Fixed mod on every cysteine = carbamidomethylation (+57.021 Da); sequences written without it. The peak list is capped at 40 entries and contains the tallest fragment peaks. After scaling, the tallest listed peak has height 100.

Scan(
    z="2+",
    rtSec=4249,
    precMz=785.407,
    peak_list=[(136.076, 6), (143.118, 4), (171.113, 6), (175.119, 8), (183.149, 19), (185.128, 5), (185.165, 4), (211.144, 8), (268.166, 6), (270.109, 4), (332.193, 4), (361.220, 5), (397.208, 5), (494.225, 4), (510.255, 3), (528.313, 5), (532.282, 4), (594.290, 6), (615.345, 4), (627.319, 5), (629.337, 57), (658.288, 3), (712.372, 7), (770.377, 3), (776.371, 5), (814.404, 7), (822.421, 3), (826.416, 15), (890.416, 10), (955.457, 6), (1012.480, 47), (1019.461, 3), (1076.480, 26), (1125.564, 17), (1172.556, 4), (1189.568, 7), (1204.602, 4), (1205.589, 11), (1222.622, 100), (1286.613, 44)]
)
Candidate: GLIPLGENM[+15.9949]PGGTAAR
Certainty: almost certain, 98%
Alternatives: none found
Chemical formula: C66H112N20O22S; Monoisotopic mass: 1568.7981 Da; Explained intensity: 78%; Bond coverage: 10 of 15; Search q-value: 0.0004; Neutral mass: 1568.799 Da; Residues the ladder does not order: G1-L2, G11-A15
Ion assignments: 143.12 = a_2, 171.11 = b_2, 175.12 = y_1, 268.17 = PLG internal, 397.21 = PLGE internal, 532.28 = y_6, 629.34 = y_7, 658.29 = PLGENM[+15.9949] internal, 712.37 = y_8-64, 776.37 = y_8, 826.42 = y_9-64, 890.42 = y_9, 955.46 = y_10-64, 1012.48 = y_11-64, 1019.46 = y_10, 1076.48 = y_11, 1125.56 = y_12-64, 1189.57 = y_12, 1222.62 = y_13-64, 1286.61 = y_13

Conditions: Spermatostyles microdissected from seminal vesicles, sperm removed, solubilised in Laemmli buffer, separated by SDS-PAGE into 4 slices, in-gel trypsin digestion; nanoLC C18 90 min gradient on Orbitrap Fusion Lumos, data-dependent top-20 CID MS/MS. The sample: organism: Cuerna striata; material: spermatostyles (pooled from several males); extract: SDS-PAGE gel slice, in-gel tryptic digest; fraction: gel slice 3. The proteins had been digested by trypsin. Instrument of acquisition: Orbitrap Fusion Lumos.